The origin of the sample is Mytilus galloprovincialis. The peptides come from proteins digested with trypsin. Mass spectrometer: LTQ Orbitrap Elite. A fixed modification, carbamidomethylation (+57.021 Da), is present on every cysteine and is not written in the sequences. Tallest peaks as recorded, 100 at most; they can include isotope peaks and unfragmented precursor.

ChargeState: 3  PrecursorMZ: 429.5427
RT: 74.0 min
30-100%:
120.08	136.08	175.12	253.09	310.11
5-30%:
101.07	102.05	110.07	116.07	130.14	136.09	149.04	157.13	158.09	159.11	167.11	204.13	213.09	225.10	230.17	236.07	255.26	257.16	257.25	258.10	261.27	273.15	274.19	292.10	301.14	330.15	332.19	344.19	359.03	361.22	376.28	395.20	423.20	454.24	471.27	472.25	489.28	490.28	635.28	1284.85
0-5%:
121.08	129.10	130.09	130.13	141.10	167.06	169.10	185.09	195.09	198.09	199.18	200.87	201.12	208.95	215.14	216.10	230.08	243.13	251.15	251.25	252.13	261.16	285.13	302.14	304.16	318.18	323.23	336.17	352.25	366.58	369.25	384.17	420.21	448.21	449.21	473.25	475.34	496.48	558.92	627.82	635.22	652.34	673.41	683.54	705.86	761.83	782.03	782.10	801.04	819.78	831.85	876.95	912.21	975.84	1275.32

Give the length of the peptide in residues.
Residue count: 11.

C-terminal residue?
R, that is, arginine.

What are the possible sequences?
1. DHGLPDYQSVR (confidence 99%)

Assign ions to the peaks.
y(1) +R 175.12 | y(2) +V 274.19 | y(3) +S 361.22 | y(4) +Q 489.28 | y(5) +Y 652.34 | b(2) +DH 253.09 | b(3) +G 310.11 | b(4) +L 423.20 | b(6) +PD 635.28 | y(1)-NH3 158.09 | y(2)-NH3 257.16 | y(3)-NH3 344.19 | y(4)-H2O 471.27 | y(4)-NH3 472.25 | b(3)-H2O 292.10 | a(2) 225.10 | a(4) 395.20 | internal-PD-CO 185.09 | internal-HG 195.09 | internal-QS-H2O 198.09 | internal-PD 213.09 | internal-QS 216.10 | Q immonium 101.07 | H immonium 110.07 | Y immonium 136.08 | y(4)-NH3+i 473.25 | y(4)+i 490.28

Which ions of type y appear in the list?
y1, y2, y3, y4 and y5.

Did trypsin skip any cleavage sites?
There are none.

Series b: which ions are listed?
b2, b3, b4 and b6.